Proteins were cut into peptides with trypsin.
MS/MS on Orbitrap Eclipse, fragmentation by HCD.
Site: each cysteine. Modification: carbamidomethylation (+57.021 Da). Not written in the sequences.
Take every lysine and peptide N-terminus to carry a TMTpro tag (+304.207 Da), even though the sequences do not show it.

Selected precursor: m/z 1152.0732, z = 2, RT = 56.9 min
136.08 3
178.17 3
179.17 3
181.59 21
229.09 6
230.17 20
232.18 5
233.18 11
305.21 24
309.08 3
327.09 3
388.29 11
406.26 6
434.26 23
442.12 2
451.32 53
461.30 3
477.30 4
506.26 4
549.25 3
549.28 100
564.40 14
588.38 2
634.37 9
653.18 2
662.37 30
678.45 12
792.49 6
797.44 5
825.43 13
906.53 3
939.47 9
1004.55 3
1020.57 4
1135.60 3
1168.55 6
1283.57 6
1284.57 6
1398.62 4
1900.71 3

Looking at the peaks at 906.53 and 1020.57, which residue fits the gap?
The spacing comes out at 114.04. That corresponds to asparagine (N), residue mass 114.04.

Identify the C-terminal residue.
Lysine, symbol K.

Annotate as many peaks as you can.
451.32 = y1+ +K, 564.40 = y2+ +I, 678.45 = y3+ +N, 792.49 = y4+ +N, 906.53 = y5+ +N, 1020.57 = y6+ +N, 1135.60 = y7+ +D, 434.26 = b1+ +E, 549.28 = b2+ +D, 662.37 = b3+ +I, 825.43 = b4+ +Y, 939.47 = b5+ +N, 1168.55 = b7+ +ND, 1283.57 = b8+ +D, 406.26 = a1+, 634.37 = a3+, 797.44 = a4+, 229.09 = int(NN), 136.08 = imm Y, 305.21 = tag ion, 1284.57 = b8+ M+1

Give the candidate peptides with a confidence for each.
1. EDIYNNDDNNNNIK, 0.99

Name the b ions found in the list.
b1, b2, b3, b4, b5, b7 and b8.